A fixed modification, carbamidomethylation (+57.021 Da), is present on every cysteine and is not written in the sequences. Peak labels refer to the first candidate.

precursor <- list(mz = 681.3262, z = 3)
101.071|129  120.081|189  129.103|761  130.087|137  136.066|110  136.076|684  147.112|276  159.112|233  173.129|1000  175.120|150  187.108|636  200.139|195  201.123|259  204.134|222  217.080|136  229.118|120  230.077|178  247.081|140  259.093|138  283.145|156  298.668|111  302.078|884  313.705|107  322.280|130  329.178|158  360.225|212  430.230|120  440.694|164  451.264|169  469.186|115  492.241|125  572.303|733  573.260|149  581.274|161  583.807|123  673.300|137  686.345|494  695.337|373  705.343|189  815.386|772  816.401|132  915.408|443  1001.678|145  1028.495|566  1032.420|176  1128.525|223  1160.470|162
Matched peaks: 147.112 (y1+) | 204.134 (y2+) | 360.225 (y4+) | 572.303 (y6+) | 686.345 (y7+) | 815.386 (y8+) | 1028.495 (y11+) | 329.178 (b3+) | 915.408 (b8+) | 1128.525 (b11+) | 129.103 (y1-H2O+) | 130.087 (y1-NH3+) | 187.108 (y2-NH3+)
Sequences that fit: {"EKANDVEEVGGVENPDGVGK": "high"}
Modified residues: none | Calculated mass: 2040.9600 Da | Precursor mass error: -1.6 ppm | Intensity explained: 43% | Taxon: Arabidopsis thaliana | Precursor neutral mass: 2040.957 Da | Residues whose order the peaks leave open: E1-A3, N4-E8, P15-D16, G17-V18

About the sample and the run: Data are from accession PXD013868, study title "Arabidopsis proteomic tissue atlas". This one is from Arabidopsis thaliana. Proteins were cut into peptides with trypsin. Spectra were acquired by HCD fragmentation; the instrument was Q Exactive HF.